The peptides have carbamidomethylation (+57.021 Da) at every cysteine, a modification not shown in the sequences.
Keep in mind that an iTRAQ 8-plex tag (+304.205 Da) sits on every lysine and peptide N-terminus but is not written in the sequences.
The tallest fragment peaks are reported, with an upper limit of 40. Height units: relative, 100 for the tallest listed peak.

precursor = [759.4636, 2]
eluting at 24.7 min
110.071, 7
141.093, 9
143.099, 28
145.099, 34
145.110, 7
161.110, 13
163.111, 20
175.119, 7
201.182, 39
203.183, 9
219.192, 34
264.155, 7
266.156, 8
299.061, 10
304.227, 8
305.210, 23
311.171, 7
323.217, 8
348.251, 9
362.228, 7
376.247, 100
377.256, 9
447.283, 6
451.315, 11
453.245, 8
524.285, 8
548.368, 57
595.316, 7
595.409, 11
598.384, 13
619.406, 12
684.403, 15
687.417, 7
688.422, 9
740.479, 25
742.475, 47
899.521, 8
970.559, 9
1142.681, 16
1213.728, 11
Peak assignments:
* 376.25 = b1
* 548.37 = y2
* 305.21 = whole tag
* 1142.68 = y10
* 619.41 = y3
* 451.32 = y1
* 348.25 = a1
* 970.56 = b9
* 453.25 = int PAAAAA
* 899.52 = b8
* 311.17 = int PAAA
ID: APAAAAAAAPK
How sure: tentative, 60%
Could also be: another sequence or form (tentative, 40%)
Measured neutral mass: 1516.913 Da

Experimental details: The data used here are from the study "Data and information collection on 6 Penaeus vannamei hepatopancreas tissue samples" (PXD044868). The sample was obtained from Penaeus vannamei. Sample conditions: material: hepatopancreas; treatment: white spot syndrome virus infection; time: 12 h post infection. Protease for the digest: trypsin. Run on Q Exactive HF.